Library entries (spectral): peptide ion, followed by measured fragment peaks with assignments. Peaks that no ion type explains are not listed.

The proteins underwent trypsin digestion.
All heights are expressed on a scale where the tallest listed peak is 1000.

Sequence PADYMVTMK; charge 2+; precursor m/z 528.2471
129.104=217 y1-H2O
130.090=260 y1-NH3
136.077=651 immonium Y
141.105=826 a2
147.116=392 y1
169.097=217 b2
260.143=132 y2-H2O
278.155=392 y2
284.127=1000 b3
314.152=174 int(MVT-H2O)
332.163=217 int(MVT)
350.131=826 int(ADY)
379.199=477 y3
410.138=217 int(DYM)
419.198=608 a4
429.183=132 b4-H2O
447.176=392 b4
460.268=132 y4-H2O
478.262=217 y4
509.214=174 int(DYMV)
578.238=217 b5
609.328=132 y5
772.350=217 y6
887.415=217 y7
958.436=260 y8
Reliability: 99%